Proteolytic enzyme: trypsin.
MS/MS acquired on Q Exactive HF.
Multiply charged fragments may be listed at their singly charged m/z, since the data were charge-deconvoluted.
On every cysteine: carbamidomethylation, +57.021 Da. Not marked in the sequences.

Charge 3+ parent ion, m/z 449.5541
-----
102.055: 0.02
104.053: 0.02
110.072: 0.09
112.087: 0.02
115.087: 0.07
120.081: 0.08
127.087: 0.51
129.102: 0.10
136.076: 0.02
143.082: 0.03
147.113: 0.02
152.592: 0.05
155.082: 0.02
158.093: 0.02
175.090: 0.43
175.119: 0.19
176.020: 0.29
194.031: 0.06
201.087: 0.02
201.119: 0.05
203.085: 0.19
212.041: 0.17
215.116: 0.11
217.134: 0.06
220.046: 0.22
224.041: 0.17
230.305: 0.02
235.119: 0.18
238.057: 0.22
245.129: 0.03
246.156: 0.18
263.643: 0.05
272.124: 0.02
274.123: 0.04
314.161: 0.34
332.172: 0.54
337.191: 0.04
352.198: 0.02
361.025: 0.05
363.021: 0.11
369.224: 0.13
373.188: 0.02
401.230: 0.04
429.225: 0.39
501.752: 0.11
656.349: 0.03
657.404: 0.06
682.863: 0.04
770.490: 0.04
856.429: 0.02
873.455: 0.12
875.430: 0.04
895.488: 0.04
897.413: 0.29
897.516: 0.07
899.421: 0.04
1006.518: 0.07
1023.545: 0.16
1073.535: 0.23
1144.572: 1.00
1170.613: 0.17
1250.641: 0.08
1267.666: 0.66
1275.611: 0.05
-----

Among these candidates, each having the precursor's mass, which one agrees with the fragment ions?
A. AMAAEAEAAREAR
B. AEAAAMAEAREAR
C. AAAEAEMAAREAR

Choose A, AMAAEAEAAREAR. b and y ion matches: 10 for A, 5 for B and 5 for C.

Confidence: secure, 99%
Assigned peaks:
102.06 immonium E
104.05 immonium M
112.09 immonium R-NH3
158.09 y1-NH3
175.09 a2
175.12 y1
203.09 b2
246.16 y2
272.12 int(AAE)
274.12 b3
337.19 y6²⁺
501.75 y9²⁺
656.35 y6-NH3
856.43 y8-NH3
873.46 y8
1073.54 y10
1144.57 y11
1275.61 y12